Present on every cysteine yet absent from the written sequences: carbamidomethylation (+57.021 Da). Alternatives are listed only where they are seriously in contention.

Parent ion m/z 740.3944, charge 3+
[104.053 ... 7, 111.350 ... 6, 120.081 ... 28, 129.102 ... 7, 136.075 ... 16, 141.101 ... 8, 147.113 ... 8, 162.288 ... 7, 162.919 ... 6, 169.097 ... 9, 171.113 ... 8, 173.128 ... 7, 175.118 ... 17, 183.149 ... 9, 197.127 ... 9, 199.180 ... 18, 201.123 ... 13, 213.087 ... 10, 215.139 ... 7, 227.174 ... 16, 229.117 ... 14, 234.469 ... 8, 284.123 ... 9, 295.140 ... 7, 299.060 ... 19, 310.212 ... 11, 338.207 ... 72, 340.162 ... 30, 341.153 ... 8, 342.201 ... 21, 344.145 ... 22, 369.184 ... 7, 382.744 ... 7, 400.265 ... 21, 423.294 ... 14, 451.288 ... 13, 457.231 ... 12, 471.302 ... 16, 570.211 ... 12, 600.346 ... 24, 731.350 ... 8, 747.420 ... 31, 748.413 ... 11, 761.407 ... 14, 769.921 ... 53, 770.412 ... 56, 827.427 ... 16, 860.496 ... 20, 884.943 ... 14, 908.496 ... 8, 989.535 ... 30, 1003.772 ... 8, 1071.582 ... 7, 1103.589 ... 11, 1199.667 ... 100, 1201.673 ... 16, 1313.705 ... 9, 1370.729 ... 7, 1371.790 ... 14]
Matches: {"(-17.03)-QILLDDPAGNPIELFEAPKR": "confident"}
Elemental formula: C101H159N25O31
Calculated mass: 2218.1634 Da
Explained intensity: 69%
Backbone bonds with an ion: 14 of 19
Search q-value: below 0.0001
Annotation:
120.08	imm. F
141.10	internal PA-28
169.10	internal PA
175.12	y1
197.13	a2
199.18	internal IL-28
201.12	internal LD-28
213.09	internal DP
227.17	internal IL
229.12	internal LD
284.12	internal DPA
310.21	a3
338.21	b3
340.16	internal PAGN
342.20	internal LLD
344.15	internal LDD
400.27	y3
423.29	a4
451.29	b4
471.30	y4
600.35	y5
747.42	y6
761.41	y14-17^2
769.92	y14^2
827.43	y15^2
860.50	y7
884.94	y16^2
989.54	y8
1199.67	y10
1313.71	y11
1370.73	y12

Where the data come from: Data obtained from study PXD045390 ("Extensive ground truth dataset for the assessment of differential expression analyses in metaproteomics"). Protein cleavage by trypsin. Precursors were fragmented using HCD; instrument: Orbitrap Exploris 480.